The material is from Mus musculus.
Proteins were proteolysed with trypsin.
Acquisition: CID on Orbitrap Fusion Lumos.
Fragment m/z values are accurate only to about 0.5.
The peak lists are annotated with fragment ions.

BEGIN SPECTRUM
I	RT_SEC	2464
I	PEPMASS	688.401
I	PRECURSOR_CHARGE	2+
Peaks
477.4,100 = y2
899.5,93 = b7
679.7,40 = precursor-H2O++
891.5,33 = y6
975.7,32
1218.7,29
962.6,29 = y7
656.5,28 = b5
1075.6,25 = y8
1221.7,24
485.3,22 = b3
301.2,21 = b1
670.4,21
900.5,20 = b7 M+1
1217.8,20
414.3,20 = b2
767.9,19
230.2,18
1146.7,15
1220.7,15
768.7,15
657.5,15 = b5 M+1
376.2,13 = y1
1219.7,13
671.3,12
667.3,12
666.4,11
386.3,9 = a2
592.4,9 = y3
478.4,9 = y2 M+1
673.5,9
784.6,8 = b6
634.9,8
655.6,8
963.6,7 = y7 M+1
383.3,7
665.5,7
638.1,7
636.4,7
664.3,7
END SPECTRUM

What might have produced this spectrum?
1. (tmt)-ALAGNQDTK(tmt) (prob. 99%)

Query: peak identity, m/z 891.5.
The peak at m/z 891.5 comes from y6, that is, the last 6 residues (GNQDTK), charge 1+.

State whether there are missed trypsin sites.
None.

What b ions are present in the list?
b1, b2, b3, b5, b6 and b7.

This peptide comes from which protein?
Alpha-2-macroglobulin-P (A2m, Q6GQT1), residues 1155 to 1163.